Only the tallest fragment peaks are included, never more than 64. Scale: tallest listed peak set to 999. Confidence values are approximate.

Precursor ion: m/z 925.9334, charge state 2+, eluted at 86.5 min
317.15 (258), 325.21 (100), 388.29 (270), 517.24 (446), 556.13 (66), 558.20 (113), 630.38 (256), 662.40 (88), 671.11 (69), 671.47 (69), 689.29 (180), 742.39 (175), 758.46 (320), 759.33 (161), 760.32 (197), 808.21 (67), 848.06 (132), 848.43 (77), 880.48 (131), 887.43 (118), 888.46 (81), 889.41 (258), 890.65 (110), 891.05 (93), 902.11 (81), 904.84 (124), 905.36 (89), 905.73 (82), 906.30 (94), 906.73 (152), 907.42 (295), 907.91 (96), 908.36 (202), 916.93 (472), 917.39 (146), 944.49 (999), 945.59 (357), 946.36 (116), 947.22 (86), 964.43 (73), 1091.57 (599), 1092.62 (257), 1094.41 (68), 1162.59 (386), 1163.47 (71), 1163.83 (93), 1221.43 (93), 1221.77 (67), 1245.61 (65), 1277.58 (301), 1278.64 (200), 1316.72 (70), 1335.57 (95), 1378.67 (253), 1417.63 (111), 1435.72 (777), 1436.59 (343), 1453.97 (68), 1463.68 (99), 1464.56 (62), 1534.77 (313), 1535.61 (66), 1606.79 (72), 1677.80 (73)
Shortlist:
- VGC(+57.02)VGTDAFGEQIEAAAR (99%)
PTMs: carbamidomethylation on C3 | Chemical formula: C77H123N23O28S | Calculated monoisotopic mass: 1849.8629 Da | Share of listed intensity explained: 78% | Backbone bonds with an ion: 13 of 17 | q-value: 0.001 | Protein's organism: Prymnesium parvum | Neutral mass: 1849.852 Da | Residues the ladder does not order: V1-G2, A15-R18
Fragment matches: 388.29 = y4, 517.24 = y5, 630.38 = y6, 758.46 = y7, 887.43 = y8, 944.49 = y9, 1091.57 = y10, 1162.59 = y11, 1277.58 = y12, 1378.67 = y13, 1435.72 = y14, 1534.77 = y15, 848.06 = y16^2, 689.29 = b7, 760.32 = b8, 907.42 = b9, 964.43 = b10, 1221.43 = b12, 1463.68 = b14, 1417.63 = y14-H2O, 1677.80 = y16-NH3, 556.13 = b6-H2O, 671.47 = b7-H2O, 742.39 = b8-H2O, 889.41 = b9-H2O, 1316.72 = b13-H2O, 317.15 = b3 or y3, 916.93 = parent-H2O^2, 759.33 = y7 13C, 888.46 = y8 13C, 945.59 = y9 13C, 1092.62 = y10 13C, 1163.47 = y11 13C, 1278.64 = y12 13C, 1436.59 = y14 13C, 1464.56 = b14 13C, 1535.61 = y15 13C

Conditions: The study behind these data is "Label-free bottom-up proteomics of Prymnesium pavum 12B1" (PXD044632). The sample material stems from Prymnesium parvum. The sample: strain: 12B1; material: lyophilized cell pellet; extract: tryptic peptides (urea/SDS lysate). Proteins were subjected to digestion with trypsin. Instrument and fragmentation method: Orbitrap Fusion, CID. Fragments were measured at unit resolution, so match them within 0.5 m/z.